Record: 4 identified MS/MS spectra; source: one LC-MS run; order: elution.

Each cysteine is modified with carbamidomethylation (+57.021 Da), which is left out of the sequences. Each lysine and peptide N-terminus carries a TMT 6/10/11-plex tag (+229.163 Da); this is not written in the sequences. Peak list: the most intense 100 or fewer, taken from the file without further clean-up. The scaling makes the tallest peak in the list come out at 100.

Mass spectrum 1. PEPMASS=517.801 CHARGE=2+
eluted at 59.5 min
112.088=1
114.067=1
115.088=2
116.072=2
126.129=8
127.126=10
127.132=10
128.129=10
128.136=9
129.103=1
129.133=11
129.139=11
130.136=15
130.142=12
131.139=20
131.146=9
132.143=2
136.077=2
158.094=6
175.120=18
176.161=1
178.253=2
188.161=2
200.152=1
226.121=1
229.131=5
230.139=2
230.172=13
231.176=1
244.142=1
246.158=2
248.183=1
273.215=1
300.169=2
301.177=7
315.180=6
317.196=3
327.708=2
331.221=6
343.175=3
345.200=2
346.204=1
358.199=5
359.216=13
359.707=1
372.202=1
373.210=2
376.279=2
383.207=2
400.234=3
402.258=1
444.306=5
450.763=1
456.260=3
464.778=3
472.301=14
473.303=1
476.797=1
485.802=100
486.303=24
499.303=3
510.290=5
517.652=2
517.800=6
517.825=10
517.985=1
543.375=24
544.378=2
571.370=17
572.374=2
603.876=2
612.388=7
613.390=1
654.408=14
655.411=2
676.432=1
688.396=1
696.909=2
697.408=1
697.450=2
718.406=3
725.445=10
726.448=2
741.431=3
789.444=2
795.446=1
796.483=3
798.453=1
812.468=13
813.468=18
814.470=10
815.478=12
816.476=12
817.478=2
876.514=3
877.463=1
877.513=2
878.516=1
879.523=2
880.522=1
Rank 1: ELVM(ox)AAR, almost certain
Mods: oxidation on M4
Fragment assignments:
485.802,precursor-64^2
543.375,a3
486.303,precursor-64^2 M+1
131.139,reporter
175.120,y1
571.370,b3
130.136,reporter
472.301,b2
654.408,b4-64
359.216,b1
230.172,tag ion
130.142,reporter
129.133,reporter
129.139,reporter
128.129,reporter
725.445,b5-64
127.132,reporter
127.126,reporter
128.136,reporter
131.146,reporter
126.129,reporter
612.388,y6-64
517.800,precursor^2
331.221,a1
158.094,y1-17
229.131,y2-17
444.306,a2
796.483,b6-64
317.196,y3
718.406,b4
499.303,y5-64
400.234,y4-64
544.378,a3 M+1
655.411,b4-64 M+1
300.169,y3-17
246.158,y2
572.374,b3 M+1
789.444,b5
726.448,b5-64 M+1
132.143,reporter M+1
112.088,R-17 immonium
613.390,y6-64 M+1
231.176,tag ion M+1
473.303,b2 M+1

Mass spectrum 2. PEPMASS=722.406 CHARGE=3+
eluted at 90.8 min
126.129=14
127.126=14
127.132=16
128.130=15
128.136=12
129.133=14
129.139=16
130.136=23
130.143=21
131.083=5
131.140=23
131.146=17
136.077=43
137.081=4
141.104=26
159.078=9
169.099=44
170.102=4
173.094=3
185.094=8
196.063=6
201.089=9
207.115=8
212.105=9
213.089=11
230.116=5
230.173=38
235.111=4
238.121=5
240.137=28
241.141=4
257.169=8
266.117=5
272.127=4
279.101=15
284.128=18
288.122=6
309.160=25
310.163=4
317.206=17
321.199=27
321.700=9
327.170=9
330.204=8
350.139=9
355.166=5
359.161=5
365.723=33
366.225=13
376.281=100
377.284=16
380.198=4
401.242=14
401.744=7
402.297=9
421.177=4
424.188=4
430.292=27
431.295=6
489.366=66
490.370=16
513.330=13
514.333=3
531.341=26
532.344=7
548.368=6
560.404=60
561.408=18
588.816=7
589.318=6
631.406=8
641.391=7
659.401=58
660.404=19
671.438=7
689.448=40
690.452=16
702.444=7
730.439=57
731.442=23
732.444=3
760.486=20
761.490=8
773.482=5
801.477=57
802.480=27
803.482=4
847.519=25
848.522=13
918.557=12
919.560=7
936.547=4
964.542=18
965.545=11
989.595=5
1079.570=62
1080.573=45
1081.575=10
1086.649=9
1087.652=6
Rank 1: SITQAAYDPAASAEALK, almost certain
Mods: only the fixed ones
Fragment assignments:
376.281,y1
489.366,y2
1079.570,b8
560.404,y3
659.401,b4
730.439,b5
801.477,b6
1080.573,b8 M+1
169.099,int(PA)
136.077,Y immonium
689.448,y4
230.173,tag ion
240.137,int(PAA)
802.480,b6 M+1
430.292,b2
141.104,int(PA-28)
531.341,b3
847.519,y6
130.136,reporter
731.442,b5 M+1
131.140,reporter
130.143,reporter
760.486,y5
660.404,b4 M+1
964.542,b7
284.128,int(DPA)
561.408,y3 M+1
317.206,b1
131.146,reporter
129.139,reporter
490.370,y2 M+1
127.132,reporter
377.284,y1 M+1
690.452,y4 M+1
128.130,reporter
279.101,int(YD)
127.126,reporter
129.133,reporter
126.129,reporter
848.522,y6 M+1
513.330,b3-18
128.136,reporter
918.557,y7
965.545,b7 M+1
213.089,int(DP)
1081.575,b8 M+2
350.139,int(AYD)
327.170,int(PAAS)
212.105,int(TQ-18)
201.089,int(AE)
159.078,int(AS)
1086.649,y9
402.297,a2
631.406,a4
761.490,y5 M+1
185.094,int(DP-28)
207.115,int(AY-28)
641.391,b4-18
919.560,y7 M+1
702.444,a5
671.438,y4-18
532.344,b3 M+1
1087.652,y9 M+1
288.122,int(SAE)
431.295,b2 M+1
355.166,int(DPAA)
131.083,int(AS-28)
230.116,int(TQ)
773.482,a6
989.595,y8
359.161,int(ASAE)
936.547,a7
235.111,int(AY)
421.177,int(AAYD)
803.482,b6 M+2
170.102,int(PA) M+1
137.081,Y immonium M+1
272.127,int(AEA)
241.141,int(PAA) M+1
173.094,int(AE-28)
514.333,b3-18 M+1
732.444,b5 M+2

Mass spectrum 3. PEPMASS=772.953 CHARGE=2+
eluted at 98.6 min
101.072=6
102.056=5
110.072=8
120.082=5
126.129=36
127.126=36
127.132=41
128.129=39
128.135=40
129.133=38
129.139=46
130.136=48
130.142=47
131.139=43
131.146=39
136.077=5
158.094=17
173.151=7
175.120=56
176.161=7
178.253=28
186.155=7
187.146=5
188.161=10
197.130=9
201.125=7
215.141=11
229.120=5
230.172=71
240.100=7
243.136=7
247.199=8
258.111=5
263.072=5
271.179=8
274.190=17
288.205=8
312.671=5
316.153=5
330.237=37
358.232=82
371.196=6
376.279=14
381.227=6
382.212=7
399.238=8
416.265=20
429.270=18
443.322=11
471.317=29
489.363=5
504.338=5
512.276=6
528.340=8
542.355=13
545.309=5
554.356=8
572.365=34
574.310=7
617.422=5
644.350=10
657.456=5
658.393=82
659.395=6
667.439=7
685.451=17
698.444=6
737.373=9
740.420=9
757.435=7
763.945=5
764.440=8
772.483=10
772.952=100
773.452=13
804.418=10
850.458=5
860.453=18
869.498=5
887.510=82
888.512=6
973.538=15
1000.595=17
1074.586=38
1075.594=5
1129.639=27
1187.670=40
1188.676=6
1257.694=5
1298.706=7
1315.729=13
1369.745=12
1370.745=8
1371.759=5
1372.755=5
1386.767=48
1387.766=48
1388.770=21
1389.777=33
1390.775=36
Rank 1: QITISDLEQLR, almost certain
Mods: only the fixed ones
Fragment assignments:
772.952,precursor^2
887.510,b6
358.232,b1
658.393,y5
230.172,tag ion
175.120,y1
130.136,reporter
130.142,reporter
129.139,reporter
131.139,reporter
127.132,reporter
1187.670,y10
128.135,reporter
131.146,reporter
128.129,reporter
129.133,reporter
1074.586,y9
330.237,a1
126.129,reporter
127.126,reporter
572.365,b3
471.317,b2
1129.639,b8
416.265,y3
860.453,y7
685.451,b4
158.094,y1-17
1000.595,b7
973.538,y8
773.452,precursor^2 M+1
215.141,int(IT)
443.322,a2
197.130,int(IT-18)
288.205,y2
554.356,b3-18
271.179,y2-17
399.238,y3-17
764.440,precursor-17^2
201.125,int(IS)
243.136,int(LE)
240.100,int(EQ-18)
667.439,b4-18
888.512,b6 M+1
101.072,Q immonium
659.395,y5 M+1
1188.676,y10 M+1
371.196,int(LEQ)
657.456,a4
316.153,int(ISD)
545.309,y4
258.111,int(EQ)
763.945,precursor-18^2
869.498,b6-18
1075.594,y9 M+1
102.056,E immonium
1257.694,b9
187.146,int(IT-28)
229.120,int(DL)

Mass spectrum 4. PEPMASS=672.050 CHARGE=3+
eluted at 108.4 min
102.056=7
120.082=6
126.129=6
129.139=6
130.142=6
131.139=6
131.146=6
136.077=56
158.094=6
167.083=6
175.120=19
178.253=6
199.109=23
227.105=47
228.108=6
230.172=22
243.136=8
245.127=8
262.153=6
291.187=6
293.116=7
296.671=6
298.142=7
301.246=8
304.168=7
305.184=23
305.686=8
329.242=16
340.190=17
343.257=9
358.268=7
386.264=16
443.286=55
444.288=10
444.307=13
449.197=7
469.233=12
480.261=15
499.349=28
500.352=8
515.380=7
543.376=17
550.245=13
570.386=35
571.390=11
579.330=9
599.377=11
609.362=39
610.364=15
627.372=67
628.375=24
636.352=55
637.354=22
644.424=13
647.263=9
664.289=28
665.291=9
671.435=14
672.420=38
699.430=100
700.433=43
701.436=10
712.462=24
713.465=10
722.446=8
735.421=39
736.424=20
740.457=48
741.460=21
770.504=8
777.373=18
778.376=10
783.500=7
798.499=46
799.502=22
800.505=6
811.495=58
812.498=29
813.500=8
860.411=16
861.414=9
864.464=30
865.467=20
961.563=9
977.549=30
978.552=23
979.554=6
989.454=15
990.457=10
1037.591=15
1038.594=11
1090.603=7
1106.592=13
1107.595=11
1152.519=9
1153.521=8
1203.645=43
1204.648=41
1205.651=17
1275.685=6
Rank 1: VNPSIAPELEVGVFASR, almost certain
Mods: only the fixed ones
Fragment assignments:
627.372,b4
811.495,b6
443.286,b2
636.352,y6
740.457,b5
227.105,int(PE)
1203.645,y11
1204.648,y11 M+1
609.362,b4-18
735.421,y7
864.464,y8
977.549,y9
812.498,b6 M+1
712.462,a5
628.375,b4 M+1
199.109,int(PE-28)
978.552,y9 M+1
637.354,y6 M+1
230.172,tag ion
741.460,b5 M+1
865.467,y8 M+1
736.424,y7 M+1
175.120,y1
1205.651,y11 M+2
340.190,int(PEL)
329.242,b1
480.261,y4
1037.591,b8
610.364,b4-18 M+1
1106.592,y10
469.233,int(PELE)
599.377,a4
1038.594,b8 M+1
1107.595,y10 M+1
713.465,a5 M+1
444.288,b2 M+1
579.330,y5
243.136,int(EL)
245.127,y2-17
301.246,a1
813.500,b6 M+2
722.446,b5-18
298.142,int(APE)
102.056,E immonium
304.168,int(GVF)
783.500,a6
126.129,reporter
130.142,reporter
131.146,reporter
979.554,y9 M+2
129.139,reporter
120.082,F immonium
158.094,y1-17
131.139,reporter
228.108,int(PE) M+1
262.153,y2
Probably co-isolated: GVLAEVYEM(ox)LNTCNR (3+), giving b2 386.264, y3 449.197, b3 499.349, y4 550.245, b4 570.386, y5 664.289, b5 699.430, y6 777.373, b6 798.499, b7 961.563, b8 1090.603

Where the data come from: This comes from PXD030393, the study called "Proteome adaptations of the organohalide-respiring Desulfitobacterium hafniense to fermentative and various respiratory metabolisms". The sample comes from Desulfitobacterium hafniense DCB-2. The sample: strain: DCB-2; material: cells; extract: OFF-Gel peptide fraction; fraction: 02. The proteins underwent trypsin digestion. MS instrument: Orbitrap Fusion Lumos | fragmentation: HCD.